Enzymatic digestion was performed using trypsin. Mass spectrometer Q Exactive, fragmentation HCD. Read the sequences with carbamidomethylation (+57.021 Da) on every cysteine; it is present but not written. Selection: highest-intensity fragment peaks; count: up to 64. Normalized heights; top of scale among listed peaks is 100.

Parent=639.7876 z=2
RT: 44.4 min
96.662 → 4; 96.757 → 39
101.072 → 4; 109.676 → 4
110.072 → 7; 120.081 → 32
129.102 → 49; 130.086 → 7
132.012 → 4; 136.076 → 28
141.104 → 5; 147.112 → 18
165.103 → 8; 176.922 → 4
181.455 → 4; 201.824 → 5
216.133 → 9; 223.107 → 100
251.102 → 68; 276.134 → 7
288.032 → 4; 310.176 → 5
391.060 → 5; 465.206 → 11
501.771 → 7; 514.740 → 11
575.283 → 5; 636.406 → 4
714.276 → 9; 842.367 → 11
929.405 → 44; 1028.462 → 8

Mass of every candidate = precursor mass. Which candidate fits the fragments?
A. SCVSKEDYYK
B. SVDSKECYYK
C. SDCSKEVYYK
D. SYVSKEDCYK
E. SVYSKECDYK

The answer is D. b and y ions with a match: 2 for A, 2 for B, 2 for C, 9 for D and 6 for E.

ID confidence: secure, 99%
Annotation: 129.10 (y1-18); 130.09 (y1-17); 136.08 (Y immonium); 147.11 (y1); 216.13 (internal SK); 223.11 (a2); 251.10 (b2); 310.18 (y2); 465.21 (y7^2); 514.74 (y8^2); 714.28 (y5); 842.37 (y6); 929.41 (y7); 1028.46 (y8)